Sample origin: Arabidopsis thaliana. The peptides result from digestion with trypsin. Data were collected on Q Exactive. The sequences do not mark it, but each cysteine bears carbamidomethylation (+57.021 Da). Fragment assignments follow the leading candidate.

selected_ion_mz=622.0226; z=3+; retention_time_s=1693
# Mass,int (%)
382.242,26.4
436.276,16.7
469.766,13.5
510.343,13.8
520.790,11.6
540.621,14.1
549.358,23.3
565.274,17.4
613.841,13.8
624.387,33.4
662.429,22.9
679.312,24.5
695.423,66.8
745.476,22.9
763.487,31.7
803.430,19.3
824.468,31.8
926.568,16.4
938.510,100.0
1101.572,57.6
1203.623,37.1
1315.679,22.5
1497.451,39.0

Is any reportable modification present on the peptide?
No modification to report.

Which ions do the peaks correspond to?
y4: 510.343
y5 +N: 624.387
y6 +A: 695.423
y7 +E: 824.468
y8 +N: 938.510
y8++: 469.766
y9 +Y: 1101.572
b5: 549.358
b6 +L: 662.429
b7 +T: 763.487
b7++: 382.242
b7-H2O: 745.476

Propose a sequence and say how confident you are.
KVHAILTYNEANHLIK
Chance of being right: 0.99
Other contenders: none

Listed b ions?
b5, b6 and b7.

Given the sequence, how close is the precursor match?
By calculation the m/z is 622.0195, which means an error of +5.0 ppm.

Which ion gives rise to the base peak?
Peak at m/z 938.510, assigned y8: the last 8 residues (NEANHLIK), charge 1+.

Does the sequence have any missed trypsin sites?
1 missed, following K1.